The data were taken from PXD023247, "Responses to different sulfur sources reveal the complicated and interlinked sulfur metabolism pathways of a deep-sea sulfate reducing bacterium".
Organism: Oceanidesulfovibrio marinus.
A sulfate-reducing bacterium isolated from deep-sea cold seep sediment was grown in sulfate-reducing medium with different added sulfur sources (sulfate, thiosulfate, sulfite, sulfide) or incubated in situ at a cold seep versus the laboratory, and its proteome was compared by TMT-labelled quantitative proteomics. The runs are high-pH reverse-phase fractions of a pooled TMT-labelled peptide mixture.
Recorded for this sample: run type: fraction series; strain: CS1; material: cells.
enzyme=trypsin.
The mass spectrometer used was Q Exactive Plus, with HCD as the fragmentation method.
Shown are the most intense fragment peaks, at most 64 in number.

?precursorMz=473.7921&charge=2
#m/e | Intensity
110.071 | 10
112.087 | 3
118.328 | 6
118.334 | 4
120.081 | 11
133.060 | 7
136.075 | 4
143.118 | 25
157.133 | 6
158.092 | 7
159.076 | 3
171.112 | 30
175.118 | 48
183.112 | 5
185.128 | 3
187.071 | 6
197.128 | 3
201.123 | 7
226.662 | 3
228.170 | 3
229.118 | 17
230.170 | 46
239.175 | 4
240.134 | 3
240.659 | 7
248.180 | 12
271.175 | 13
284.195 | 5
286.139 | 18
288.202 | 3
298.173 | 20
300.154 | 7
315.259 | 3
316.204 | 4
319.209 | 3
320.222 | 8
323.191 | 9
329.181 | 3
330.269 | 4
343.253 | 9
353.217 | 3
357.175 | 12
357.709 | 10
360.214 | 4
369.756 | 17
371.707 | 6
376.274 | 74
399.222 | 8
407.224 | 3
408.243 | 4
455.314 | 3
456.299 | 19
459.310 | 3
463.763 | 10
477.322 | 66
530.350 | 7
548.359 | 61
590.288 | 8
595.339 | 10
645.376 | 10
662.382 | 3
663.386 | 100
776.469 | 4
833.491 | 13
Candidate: LGIDATK[TMT6plex] [99%]
Elemental formula: C39[13C]4H76N9[15N]O13
Mass error: -0.1 ppm
Bond coverage: 6 of 6
Source protein: Menaquinone biosynthesis decarboxylase (E8L03_19460, A0ABX6NMV2)
Protein positions: 441-447
Neutral mass: 945.570 Da
Fragment ions:
143.118,a2+
159.076,int DA-CO
171.112,b2+
187.071,int DA
201.123,int ID-CO
229.118,int ID
230.170,whole tag
284.195,b3+
286.139,int GID
300.154,int IDA
323.191,y4-H2O++
357.175,int GIDA
376.274,y1+
399.222,b4+
408.243,y6-H2O++
459.310,y2-H2O+
477.322,y2+
530.350,y3-H2O+
548.359,y3+
645.376,y4-H2O+
663.386,y4+
776.469,y5+
833.491,y6+